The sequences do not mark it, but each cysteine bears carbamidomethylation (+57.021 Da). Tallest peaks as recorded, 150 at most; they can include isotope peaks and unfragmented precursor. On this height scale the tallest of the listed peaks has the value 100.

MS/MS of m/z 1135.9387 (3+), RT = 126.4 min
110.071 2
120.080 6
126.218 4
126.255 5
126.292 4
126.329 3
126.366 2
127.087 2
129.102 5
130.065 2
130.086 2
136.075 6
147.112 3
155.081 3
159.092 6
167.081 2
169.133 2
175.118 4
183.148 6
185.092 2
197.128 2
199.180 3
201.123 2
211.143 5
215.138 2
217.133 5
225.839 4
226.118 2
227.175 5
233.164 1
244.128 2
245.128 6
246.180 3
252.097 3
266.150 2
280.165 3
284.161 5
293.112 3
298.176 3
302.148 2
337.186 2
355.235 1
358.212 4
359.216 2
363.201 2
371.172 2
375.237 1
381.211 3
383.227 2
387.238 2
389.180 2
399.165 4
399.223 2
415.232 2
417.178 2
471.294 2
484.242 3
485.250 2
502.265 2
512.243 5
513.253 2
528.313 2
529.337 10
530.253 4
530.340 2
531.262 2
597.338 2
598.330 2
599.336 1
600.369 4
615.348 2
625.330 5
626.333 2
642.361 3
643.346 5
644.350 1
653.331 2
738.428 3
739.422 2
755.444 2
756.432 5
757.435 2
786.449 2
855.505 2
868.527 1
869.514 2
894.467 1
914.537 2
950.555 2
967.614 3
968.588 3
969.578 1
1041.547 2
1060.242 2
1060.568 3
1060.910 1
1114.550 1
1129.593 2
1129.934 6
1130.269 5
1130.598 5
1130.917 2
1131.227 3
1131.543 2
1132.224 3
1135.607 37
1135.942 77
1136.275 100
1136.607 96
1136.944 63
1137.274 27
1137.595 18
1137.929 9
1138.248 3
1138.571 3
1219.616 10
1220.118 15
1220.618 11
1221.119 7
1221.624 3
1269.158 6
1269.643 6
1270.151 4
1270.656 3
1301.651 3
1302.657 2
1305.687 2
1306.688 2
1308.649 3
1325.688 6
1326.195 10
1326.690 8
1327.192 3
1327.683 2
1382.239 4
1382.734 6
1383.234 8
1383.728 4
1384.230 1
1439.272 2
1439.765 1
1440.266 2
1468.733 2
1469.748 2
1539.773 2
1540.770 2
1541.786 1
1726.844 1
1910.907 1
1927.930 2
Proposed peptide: IN[+0.9840]GPFLIIVPLSTLSNWAYEFDKWAPSVVK
Match confidence: 95%
Modifications: deamidation on N2
Calculated mass: 3404.8061 Da
Cleavages seen: 15 of 29
Measured neutral mass: 3404.794 Da
What each peak is: 120.080: imm. F; 129.102: y1-18; 130.086: y1-17; 136.075: imm. Y; 147.112: y1; 159.092: imm. W; 201.123: a2; 246.180: y2; 266.150: int PSV-18; 280.165: int PLS-18; 284.161: int PSV; 298.176: int PLS; 302.148: int GPF; 358.212: int PFL; 359.216: int PFL M+1; 383.227: int PSVV; 399.223: int PLST; 415.232: int GPFL; 417.178: int N[+0.9840]GPF; 471.294: int PFLI; 502.265: a5; 512.243: b5-18; 529.337: y5; 530.253: b5; 530.340: y5 M+1; 599.336: int PLSTLS; 600.369: y6; 615.348: a6; 625.330: b6-18; 626.333: b6-18 M+1; 643.346: b6; 644.350: b6 M+1; 653.331: y11^2; 738.428: b7-18; 756.432: b7; 757.435: b7 M+1; 786.449: y7; 869.514: b8; 914.537: y8; 950.555: b9-18; 968.588: b9; 1114.550: y19^2; 1129.934: p-18^3; 1130.269: p-18^3 M+1; 1130.598: p-18^3 M+2; 1135.942: p^3; 1136.275: p^3 M+1; 1136.607: p^3 M+2; 1136.944: p^3 M+3; 1219.616: y21^2; 1220.118: y21^2 M+1; 1220.618: y21^2 M+2; 1221.119: y21^2 M+3; 1269.158: y22^2; 1305.687: y11; 1306.688: y11 M+1; 1325.688: y23^2; 1326.195: y23^2 M+1; 1326.690: y23^2 M+2; 1327.192: y23^2 M+3; 1382.239: y24^2; 1382.734: y24^2 M+1; 1383.234: y24^2 M+2; 1383.728: y24^2 M+3; 1439.272: b25^2; 1439.765: b25^2 M+1; 1440.266: b25^2 M+2; 1468.733: y12; 1469.748: y12 M+1; 1539.773: y13; 1540.770: y13 M+1; 1541.786: y13 M+2

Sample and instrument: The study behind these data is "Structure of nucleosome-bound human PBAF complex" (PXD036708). Sample species: Homo sapiens. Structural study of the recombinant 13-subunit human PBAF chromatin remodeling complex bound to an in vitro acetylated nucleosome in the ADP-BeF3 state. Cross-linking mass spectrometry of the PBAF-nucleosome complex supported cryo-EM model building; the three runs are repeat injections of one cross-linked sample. The peptides come from proteins digested with trypsin. Spectra from Q Exactive, fragmentation method HCD.